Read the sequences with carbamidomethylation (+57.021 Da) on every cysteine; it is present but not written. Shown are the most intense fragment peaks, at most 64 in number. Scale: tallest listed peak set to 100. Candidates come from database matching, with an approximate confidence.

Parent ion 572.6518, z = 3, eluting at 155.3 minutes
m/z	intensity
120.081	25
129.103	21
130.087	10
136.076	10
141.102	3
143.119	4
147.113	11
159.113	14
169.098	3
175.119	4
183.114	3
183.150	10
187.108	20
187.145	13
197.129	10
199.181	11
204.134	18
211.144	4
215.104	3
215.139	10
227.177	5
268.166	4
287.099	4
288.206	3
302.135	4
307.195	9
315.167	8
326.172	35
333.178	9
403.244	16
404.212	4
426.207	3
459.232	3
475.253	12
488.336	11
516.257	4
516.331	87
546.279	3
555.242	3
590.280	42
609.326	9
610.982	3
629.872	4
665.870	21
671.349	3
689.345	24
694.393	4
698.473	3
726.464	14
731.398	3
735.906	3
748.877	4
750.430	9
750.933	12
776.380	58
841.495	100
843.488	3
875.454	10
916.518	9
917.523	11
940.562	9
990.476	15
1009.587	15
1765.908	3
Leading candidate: RFVLPLDVSVDAAEGK, very strong
Molecular formula: C77H126N20O24; Mass error: +4.8 ppm; Share of listed intensity explained: 74%; Backbone bonds with an ion: 13 of 15; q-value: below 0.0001; Protein match: Carotenoid-cleaving dioxygenase, mitochondrial (Bco2, Q99NF1); Organism: Mus musculus; Observed mass: 1714.934 Da; Stretches of unproven order: R1-V3
Assigned peaks:
- 147.113: y1 +K
- 204.134: y2 +G
- 333.178: y3 +E
- 404.212: y4 +A
- 475.253: y5 +A
- 590.280: y6 +D
- 689.345: y7 +V
- 776.380: y8 +S
- 875.454: y9 +V
- 990.476: y10 +D
- 403.244: b3 +RFV
- 516.331: b4 +L
- 307.195: b5++ +P
- 726.464: b6 +L
- 841.495: b7 +D
- 940.562: b8 +V
- 129.103: y1-H2O
- 130.087: y1-NH3
- 187.108: y2-NH3
- 315.167: y3-H2O
- 1009.587: b9-H2O
- 488.336: a4
- 698.473: a6
- 183.150: LP-CO internal
- 211.144: LP internal
- 215.104: DV internal
- 302.135: DVS internal
- 326.172: PLD internal
- 120.081: imm. F

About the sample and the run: Source species: Mus musculus. Experimental condition: material: primary hepatocytes; genotype: liver-specific Cluh knockout. Digestion enzyme: trypsin. Acquisition details: instrument Q Exactive, fragmentation HCD.